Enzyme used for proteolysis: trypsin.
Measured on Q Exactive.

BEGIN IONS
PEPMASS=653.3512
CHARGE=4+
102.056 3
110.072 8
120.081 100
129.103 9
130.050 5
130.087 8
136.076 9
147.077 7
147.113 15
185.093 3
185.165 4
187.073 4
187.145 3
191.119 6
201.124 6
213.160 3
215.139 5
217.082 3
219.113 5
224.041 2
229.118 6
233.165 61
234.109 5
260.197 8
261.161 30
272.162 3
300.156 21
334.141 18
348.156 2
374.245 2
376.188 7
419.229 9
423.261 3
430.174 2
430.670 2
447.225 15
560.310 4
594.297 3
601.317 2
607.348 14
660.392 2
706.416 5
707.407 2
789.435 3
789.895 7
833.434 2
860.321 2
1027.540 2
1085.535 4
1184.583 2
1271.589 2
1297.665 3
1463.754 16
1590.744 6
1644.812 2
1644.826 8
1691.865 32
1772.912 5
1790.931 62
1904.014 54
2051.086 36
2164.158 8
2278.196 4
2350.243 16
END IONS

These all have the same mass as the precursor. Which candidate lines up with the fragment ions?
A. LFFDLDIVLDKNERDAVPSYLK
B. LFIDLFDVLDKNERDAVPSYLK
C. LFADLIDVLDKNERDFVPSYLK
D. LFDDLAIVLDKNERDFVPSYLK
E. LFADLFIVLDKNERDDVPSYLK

Answer: E

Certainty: 0.98
Fragment ions:
147.113  y1
260.197  y2
423.261  y3
607.348  y5
706.416  y6
1463.754  y12
789.895  y13^2
1691.865  y14
1790.931  y15
1904.014  y16
2051.086  y17
2164.158  y18
2350.243  y20
261.161  b2
447.225  b4
560.310  b5
129.103  y1-18
130.087  y1-17
1772.912  b15-17
233.165  a2
419.229  a4
185.093  PS internal
185.165  IV-28 internal
187.073  AD internal
191.119  FA-28 internal
201.124  DL-28 internal
213.160  IV internal
219.113  FA internal
229.118  DL internal
300.156  ADL internal
334.141  FAD internal
348.156  PSY internal
374.245  LFI internal
376.188  DLF internal
102.056  imm E
120.081  imm F
136.076  imm Y